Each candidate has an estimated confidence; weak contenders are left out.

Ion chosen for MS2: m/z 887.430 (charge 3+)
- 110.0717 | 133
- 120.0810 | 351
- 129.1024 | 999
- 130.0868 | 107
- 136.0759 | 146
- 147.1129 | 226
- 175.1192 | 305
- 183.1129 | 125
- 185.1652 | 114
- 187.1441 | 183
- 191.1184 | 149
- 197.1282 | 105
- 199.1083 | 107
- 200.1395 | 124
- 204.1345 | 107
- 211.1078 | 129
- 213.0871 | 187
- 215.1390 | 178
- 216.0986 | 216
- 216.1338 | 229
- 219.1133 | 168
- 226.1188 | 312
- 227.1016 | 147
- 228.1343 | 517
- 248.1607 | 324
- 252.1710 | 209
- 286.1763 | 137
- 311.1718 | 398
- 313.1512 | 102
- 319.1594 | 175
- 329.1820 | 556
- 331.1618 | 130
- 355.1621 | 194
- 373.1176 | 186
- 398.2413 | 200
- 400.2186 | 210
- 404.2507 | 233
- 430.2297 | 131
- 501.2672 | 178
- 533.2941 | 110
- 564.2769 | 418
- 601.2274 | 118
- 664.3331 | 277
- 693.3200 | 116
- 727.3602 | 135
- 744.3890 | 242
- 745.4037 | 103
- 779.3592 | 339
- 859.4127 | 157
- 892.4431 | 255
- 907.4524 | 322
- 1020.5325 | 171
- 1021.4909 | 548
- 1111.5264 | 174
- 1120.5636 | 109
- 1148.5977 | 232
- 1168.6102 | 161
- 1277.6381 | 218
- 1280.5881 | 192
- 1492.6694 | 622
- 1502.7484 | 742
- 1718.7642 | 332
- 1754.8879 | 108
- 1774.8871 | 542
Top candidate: INTLAVSKDPEPDC[+57.0215]VEIDMEGVTK, high
Modifications: carbamidomethylation on C14
Formula: C112H186N28O42S2
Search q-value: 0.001
Measured neutral mass: 2659.268 Da
Matched peaks: y1-H2O (129.1024) | y13 (1492.6694) | b3 (329.1820) | y9 (1021.4909) | b2 (228.1343) | b3-H2O (311.1718) | y7 (779.3592) | y15 (1718.7642) | y2 (248.1607) | y6 (664.3331) | y8 (892.4431) | y4 (404.2507) | y1 (147.1129) | internal NTLA (400.2186) | y11 (1280.5881) | internal PDC[+57.0215] (373.1176) | internal TLA (286.1763) | internal VSKD (430.2297) | internal SKD (331.1618) | b2-NH3 (211.1078) | a2 (200.1395) | internal PDC[+57.0215]VE (601.2274) | y5 (533.2941) | y10 (1120.5636) | y1-NH3 (130.0868) | internal SKD-H2O (313.1512)

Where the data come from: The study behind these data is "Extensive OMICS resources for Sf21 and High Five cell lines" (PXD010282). Species in the dataset: Spodoptera frugiperda and Trichoplusia ni. Sample details: strain: Sf21; material: cells; extract: tryptic peptides, high pH reversed-phase prefractionated; method: MaxQuant Andromeda peak list, HCD FTMS. The enzyme used for digestion was trypsin. Charge deconvolution was applied to those fragments whose charge was readable.